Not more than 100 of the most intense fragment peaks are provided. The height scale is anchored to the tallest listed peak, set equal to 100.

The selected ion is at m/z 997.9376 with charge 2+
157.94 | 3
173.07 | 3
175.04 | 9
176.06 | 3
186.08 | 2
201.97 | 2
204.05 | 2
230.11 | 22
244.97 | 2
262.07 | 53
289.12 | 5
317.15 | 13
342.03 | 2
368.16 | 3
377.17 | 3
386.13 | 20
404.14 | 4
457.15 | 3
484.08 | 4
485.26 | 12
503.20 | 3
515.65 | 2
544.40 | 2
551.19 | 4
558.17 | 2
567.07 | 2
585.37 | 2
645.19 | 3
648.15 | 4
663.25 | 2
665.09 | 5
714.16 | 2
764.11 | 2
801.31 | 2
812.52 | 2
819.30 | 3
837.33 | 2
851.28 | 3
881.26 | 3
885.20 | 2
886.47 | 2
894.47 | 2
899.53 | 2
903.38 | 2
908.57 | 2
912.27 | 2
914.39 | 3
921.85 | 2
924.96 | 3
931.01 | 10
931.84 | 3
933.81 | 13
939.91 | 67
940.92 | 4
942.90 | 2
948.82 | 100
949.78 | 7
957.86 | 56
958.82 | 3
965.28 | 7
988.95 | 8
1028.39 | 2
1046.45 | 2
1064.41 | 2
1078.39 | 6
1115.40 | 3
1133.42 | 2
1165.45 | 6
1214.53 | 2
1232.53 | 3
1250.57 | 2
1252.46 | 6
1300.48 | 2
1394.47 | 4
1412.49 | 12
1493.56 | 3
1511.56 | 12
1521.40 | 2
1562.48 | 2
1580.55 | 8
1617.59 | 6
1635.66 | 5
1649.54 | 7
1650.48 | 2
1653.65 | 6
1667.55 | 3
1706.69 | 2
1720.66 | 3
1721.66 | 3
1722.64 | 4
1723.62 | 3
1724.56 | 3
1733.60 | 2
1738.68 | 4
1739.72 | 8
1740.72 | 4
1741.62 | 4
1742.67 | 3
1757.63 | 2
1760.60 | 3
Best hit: (+229.16)-SS(+79.97)VC(+57.02)SSLNSVNSSDSR
Estimated confidence: fairly confident
Not ruled out: (+229.16)-SSVC(+57.02)S(+79.97)SLNSVNSSDSR [doubtful]
Modifications: a TMT 6/10/11-plex tag on the N-terminus, phosphorylation on S2 and carbamidomethylation on C4
Chemical formula: C71[13C]4H129N23[15N]O35PS
Monoisotopic mass: 1993.8615 Da
Precursor error: -0.4 ppm
Protein match: Protein MTSS 1 (MTSS1, O43312)
Protein positions: 271-286
Precursor neutral mass: 1993.861 Da
Residues the ladder does not order: none
Peak annotations, taking the likeliest candidate:
157.94,y1-NH3
175.04,y1
244.97,y2-NH3
262.07,y2
289.12,a1
317.15,b1
377.17,y3
386.13,b2-H3PO4
484.08,b2
485.26,b3-H3PO4
551.19,y5
645.19,b4-H3PO4
648.15,y6-NH3
665.09,y6
764.11,y7
819.30,b6-H3PO4
851.28,y8
948.82,p-H3PO4++
965.28,y9
988.95,p-H2O++
1046.45,b8-H3PO4
1078.39,y10
1133.42,b9-H3PO4
1165.45,y11
1232.53,b10-H3PO4
1252.46,y12
1394.47,y13-H2O
1412.49,y13
1493.56,y14-H2O
1511.56,y14
1580.55,y15-H3PO4
1635.66,b14-H3PO4
1722.64,b15-H3PO4
1723.62,b15-H3PO4 isotope
1733.60,b14

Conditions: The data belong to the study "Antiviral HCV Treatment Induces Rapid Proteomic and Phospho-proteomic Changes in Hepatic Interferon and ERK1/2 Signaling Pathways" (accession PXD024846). The biological source of the sample is Homo sapiens. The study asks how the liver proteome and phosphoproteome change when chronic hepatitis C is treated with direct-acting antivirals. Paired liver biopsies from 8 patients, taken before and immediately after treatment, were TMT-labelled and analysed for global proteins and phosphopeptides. The sample: material: liver biopsy; clinical group: chronic hepatitis C virus infection; treatment: before and after direct-acting antiviral therapy mixed in TMT plex. Acquisition instrument: Orbitrap Fusion. Fragments were measured at unit resolution, so match them within 0.5 m/z.